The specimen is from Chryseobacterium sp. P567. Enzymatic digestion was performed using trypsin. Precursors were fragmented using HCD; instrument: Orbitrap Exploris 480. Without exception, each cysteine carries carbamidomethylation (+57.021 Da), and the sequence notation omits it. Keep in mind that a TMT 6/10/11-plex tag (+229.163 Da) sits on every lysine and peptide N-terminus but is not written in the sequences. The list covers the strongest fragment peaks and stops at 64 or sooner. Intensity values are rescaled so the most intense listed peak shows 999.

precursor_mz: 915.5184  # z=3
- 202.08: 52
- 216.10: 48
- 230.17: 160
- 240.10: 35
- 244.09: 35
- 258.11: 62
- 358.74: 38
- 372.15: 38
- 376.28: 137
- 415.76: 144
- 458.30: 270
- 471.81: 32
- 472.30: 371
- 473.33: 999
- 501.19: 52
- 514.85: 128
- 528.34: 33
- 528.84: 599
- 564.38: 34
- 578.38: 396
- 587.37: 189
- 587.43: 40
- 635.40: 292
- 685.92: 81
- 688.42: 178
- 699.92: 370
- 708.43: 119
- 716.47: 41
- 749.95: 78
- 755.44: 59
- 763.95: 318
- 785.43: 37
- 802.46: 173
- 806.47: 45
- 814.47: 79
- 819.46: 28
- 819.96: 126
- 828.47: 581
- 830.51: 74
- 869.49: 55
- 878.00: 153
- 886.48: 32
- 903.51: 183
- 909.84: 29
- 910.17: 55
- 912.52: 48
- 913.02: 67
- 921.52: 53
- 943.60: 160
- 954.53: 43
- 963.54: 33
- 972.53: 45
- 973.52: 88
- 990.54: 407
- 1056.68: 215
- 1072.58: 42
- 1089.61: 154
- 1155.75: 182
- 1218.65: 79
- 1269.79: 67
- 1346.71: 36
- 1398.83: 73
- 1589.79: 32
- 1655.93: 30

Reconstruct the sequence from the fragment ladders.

Neutral mass 2743.533 Da (precursor m/z 915.5184, 3+).

y series, reading in from the C-terminus, initial value water plus a proton (19.018):
y1 376.28: +357.26 = K(+229.16)
y2 473.33: +97.05 = P
y3 587.37: +114.04 = N
y4 688.42: +101.05 = T
y5 802.46: +114.04 = N
y6 903.51: +101.05 = T
y7 990.54: +87.03 = S
y8 1089.61: +99.07 = V
y9 1218.65: +129.04 = E
y10 1346.71: +128.06 = Q
y12 1589.79: +243.08 = a gap that fits D + Q, or E + N (order open)
Whole peptide (MH+) minus the last y ion: 1154.75 = an unresolved gap

b series (read from the N-terminus; start 1.007, a proton):
b1 587.43: +586.42 = K(+229.16) with the terminal +229.16
b2 716.47: +129.04 = E
b3 830.51: +114.04 = N
b4 943.60: +113.09 = L/I
b5 1056.68: +113.08 = L/I
b6 1155.75: +99.07 = V
b7 1269.79: +114.04 = N
b8 1398.83: +129.04 = E
b10 1655.93: +257.10 = a gap that fits A + W, or C(+57.02) + P, or E + Q (order open)

Record: peptide KENIIVNEQEVSTNTNPK, matched; mass 2743.532 Da, calculated. The steps do not tell L from I, so the letters chosen there are not shown by the ladders.

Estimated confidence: very high
Ions assigned: internal-TN (216.10) | tag ion (230.17) | internal-EQ-H2O (240.10) | internal-EN (244.09) | internal-EQ (258.11) | b2++ (358.74) | internal-NEQ (372.15) | y1 (376.28) | b3++ (415.76) | b4++ (472.30) | y2 (473.33) | internal-NEQE (501.19) | b5++ (528.84) | b6++ (578.38) | y3 (587.37) | b1 (587.43) | b7++ (635.40) | y4 (688.42) | b8++ (699.92) | b2 (716.47) | b9-NH3++ (755.44) | b9++ (763.95) | y5-NH3 (785.43) | y5 (802.46) | b10-H2O++ (819.46) | b10-NH3++ (819.96) | b10++ (828.47) | b3 (830.51) | b11-NH3++ (869.49) | b11++ (878.00) | y6-NH3 (886.48) | y6 (903.51) | prec-NH3+++ (909.84) | prec-NH3+++ isotope (910.17) | b12-H2O++ (912.52) | b12-NH3++ (913.02) | b12++ (921.52) | b4 (943.60) | b13-NH3++ (963.54) | y7-H2O (972.53) | y7-NH3 (973.52) | y7 (990.54) | b5 (1056.68) | y8-NH3 (1072.58) | y8 (1089.61) | b6 (1155.75) | y9 (1218.65) | b7 (1269.79) | y10 (1346.71) | b8 (1398.83) | y12 (1589.79) | b10 (1655.93)